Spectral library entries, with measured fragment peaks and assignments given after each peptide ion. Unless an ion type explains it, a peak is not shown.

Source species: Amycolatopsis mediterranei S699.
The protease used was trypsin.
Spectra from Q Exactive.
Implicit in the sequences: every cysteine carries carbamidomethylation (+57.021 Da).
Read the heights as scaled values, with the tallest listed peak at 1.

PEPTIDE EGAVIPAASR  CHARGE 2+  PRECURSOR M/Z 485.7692
{70.0656, 0.27} "imm P" / {72.0813, 0.68} "imm V" / {84.0449, 0.11} "imm E-H2O" / {86.0968, 0.81} "imm L/I" / {102.0552, 0.10} "a1" / {175.1187, 0.25} "y1" / {187.0711, 0.12} "b2" / {240.0973, 0.07} "b3-H2O" /
{251.1409, 0.11} "y5^2+" / {258.1078, 0.27} "b3" / {339.1653, 0.21} "b4-H2O" / {501.2754, 1.00} "y5" / {614.3605, 0.15} "y6"
Match confidence: high

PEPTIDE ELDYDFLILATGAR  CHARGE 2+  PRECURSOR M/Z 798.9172
{120.0807, 0.16} "imm F" / {136.0753, 0.81} "imm Y" / {215.1383, 0.51} "a2" / {340.1481, 0.22} "b3-H2O" / {358.1609, 0.18} "b3" / {404.2218, 0.16} "y4" / {475.2642, 0.18} "y5" / {588.3511, 1.00} "y6" /
{618.2385, 0.21} "b5-H2O" / {701.4245, 0.84} "y7" / {814.5110, 0.30} "y8" / {961.5728, 0.28} "y9" / {1354.6915, 0.23} "y12"
Match confidence: high

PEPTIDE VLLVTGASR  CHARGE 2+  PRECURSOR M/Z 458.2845
{72.0813, 0.66} "imm V" / {74.0606, 0.15} "imm T" / {86.0968, 0.80} "imm L/I" / {158.0923, 0.04} "y1-NH3" / {175.1188, 0.19} "y1" / {185.1646, 1.00} "a2" / {199.1798, 0.08} "int. LL-CO" / {201.1231, 0.05} "int. VT" /
{213.1594, 0.83} "b2" / {227.1752, 0.05} "int. LL" / {245.1258, 0.03} "y2-NH3" / {326.2430, 0.17} "b3" / {390.2094, 0.21} "y4" / {449.2748, 0.05} "precursor-H2O^2+" / {491.2563, 0.68} "y5" / {590.3245, 0.59} "y6" /
{703.4086, 0.77} "y7"
Match confidence: high

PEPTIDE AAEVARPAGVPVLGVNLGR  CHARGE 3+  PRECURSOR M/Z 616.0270
{143.0816, 0.15} "b2" / {169.1332, 0.53} "int. VP-CO" / {175.1191, 0.13} "y1" / {197.1282, 0.41} "int. VP" / {272.1241, 0.09} "b3" / {459.2654, 0.17} "y4" / {461.7602, 0.08} "b10^2+" / {462.7846, 0.22} "y9^2+" /
{510.2831, 0.05} "b11^2+" / {558.3344, 0.10} "y5" / {598.3304, 0.08} "b6" / {728.4438, 0.94} "y7" / {787.9747, 0.10} "y16^2+" / {823.4419, 0.34} "b9" / {827.5099, 0.21} "y8" / {852.5001, 0.13} "y17^2+" /
{894.5145, 0.54} "a10" / {922.5103, 1.00} "b10" / {924.5620, 0.47} "y9" / {1118.6395, 0.17} "b12"
Match confidence: high

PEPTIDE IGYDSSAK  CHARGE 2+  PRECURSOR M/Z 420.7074
{84.0812, 0.04} "imm K-NH3" / {86.0968, 1.00} "imm L/I" / {129.1020, 0.06} "y1-H2O" / {130.0859, 0.01} "y1-NH3" / {136.0755, 0.10} "imm Y" / {143.1178, 0.04} "a2" / {147.1124, 0.03} "y1" / {171.1123, 0.07} "b2" /
{193.0967, 0.02} "int. GY-CO" / {218.1489, 0.05} "y2" / {221.0915, 0.01} "int. GY" / {279.0976, 0.01} "int. YD" / {305.1808, 0.03} "y3" / {336.1196, 0.02} "int. GYD" / {392.2130, 0.10} "y4" / {507.2398, 0.07} "y5" /
{670.3008, 0.07} "y6" / {709.3149, 0.01} "y7-H2O" / {727.3239, 0.22} "y7"
Match confidence: high